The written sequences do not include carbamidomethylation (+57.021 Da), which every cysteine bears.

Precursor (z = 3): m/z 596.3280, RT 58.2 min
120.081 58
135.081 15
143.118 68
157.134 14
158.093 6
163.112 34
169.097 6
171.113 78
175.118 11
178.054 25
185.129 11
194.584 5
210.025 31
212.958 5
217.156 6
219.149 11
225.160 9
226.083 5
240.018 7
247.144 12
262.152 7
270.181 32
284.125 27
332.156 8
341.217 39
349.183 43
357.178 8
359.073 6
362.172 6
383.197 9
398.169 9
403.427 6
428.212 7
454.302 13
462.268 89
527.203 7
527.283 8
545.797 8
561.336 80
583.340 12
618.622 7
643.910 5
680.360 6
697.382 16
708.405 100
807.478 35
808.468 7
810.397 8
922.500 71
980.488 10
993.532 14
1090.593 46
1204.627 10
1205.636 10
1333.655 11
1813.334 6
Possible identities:
#1 AVVAIENPADVFVISSR: 0.99
PTMs: none; Chemical formula: C80H131N21O25; Monoisotopic mass: 1785.9625 Da; Backbone bonds with an ion: 15 of 16; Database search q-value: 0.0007; Precursor neutral mass: 1785.962 Da; Residues the ladder does not order: A1-V2
Labelled peaks:
120.081 58 immonium F
135.081 15 unassigned
143.118 68 a2
157.134 14 int. AI-28
158.093 6 y1-17
163.112 34 unassigned
169.097 6 int. PA
171.113 78 b2
175.118 11 y1
178.054 25 unassigned
185.129 11 int. AI
194.584 5 unassigned
210.025 31 unassigned
212.958 5 unassigned
217.156 6 unassigned
219.149 11 int. VF-28
225.160 9 unassigned
226.083 5 unassigned
240.018 7 unassigned
247.144 12 int. VF
262.152 7 y2
270.181 32 b3
284.125 27 int. PAD
332.156 8 y3-17
341.217 39 b4
349.183 43 y3
357.178 8 int. IEN
359.073 6 unassigned
362.172 6 int. DVF
383.197 9 unassigned
398.169 9 int. NPAD
403.427 6 unassigned
428.212 7 int. AIEN
454.302 13 b5
462.268 89 y4
527.203 7 unassigned
527.283 8 unassigned
545.797 8 y10^2+
561.336 80 y5
583.340 12 b6
618.622 7 unassigned
643.910 5 unassigned
680.360 6 b7-17
697.382 16 b7
708.405 100 y6
807.478 35 y7
808.468 7 unassigned
810.397 8 unassigned
922.500 71 y8
980.488 10 b10
993.532 14 y9
1090.593 46 y10
1204.627 10 y11
1205.636 10 y11 iso1
1333.655 11 y12
1813.334 6 unassigned

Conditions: Proteolysis: trypsin. Acquisition: HCD on Q Exactive.